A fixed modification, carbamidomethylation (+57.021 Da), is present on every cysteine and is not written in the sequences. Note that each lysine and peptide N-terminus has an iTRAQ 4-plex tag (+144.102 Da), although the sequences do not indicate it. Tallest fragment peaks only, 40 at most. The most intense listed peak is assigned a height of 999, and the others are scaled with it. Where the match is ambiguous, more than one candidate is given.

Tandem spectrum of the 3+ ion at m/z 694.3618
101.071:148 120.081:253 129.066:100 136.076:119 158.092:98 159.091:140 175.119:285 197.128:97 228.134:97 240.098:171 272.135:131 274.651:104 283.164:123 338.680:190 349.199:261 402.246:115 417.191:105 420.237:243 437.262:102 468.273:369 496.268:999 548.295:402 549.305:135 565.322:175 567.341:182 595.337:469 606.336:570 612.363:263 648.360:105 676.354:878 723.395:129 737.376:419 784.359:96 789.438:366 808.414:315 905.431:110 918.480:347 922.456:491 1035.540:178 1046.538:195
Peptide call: FQQQLEQLNAMGFLNR
Probability: 99%
Other candidates: none in contention
Mods: only the fixed ones
Elemental formula: C89[13C]3H145N26[15N]O26S
Matched intensity: 57%
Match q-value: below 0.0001
Source protein: Ubiquilin-2 (Ubqln2, Q9QZM0)
Taxon: Mus musculus
Observed mass: 2080.064 Da
Stretches of unproven order: F1-Q2, G12-F13, L14-N15
Matched peaks:
101.071,imm Q
120.081,imm F
158.092,y_1-NH3
175.119,y_1
228.134,internal LN
272.135,y_2-NH3
402.246,y_3
420.237,b_2
548.295,b_3
606.336,y_5
648.360,a_4
676.354,b_4
737.376,y_6
789.438,b_5
808.414,y_7
905.431,y_8-NH3
918.480,b_6
922.456,y_8
1035.540,y_9
1046.538,b_7

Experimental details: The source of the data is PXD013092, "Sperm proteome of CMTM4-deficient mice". In terms of species, the sample is from Mus musculus. Experimental condition: material: sperm; itraq mix: Cmtm4 knockout and wild type. The protease here was trypsin. Acquired on Q Exactive.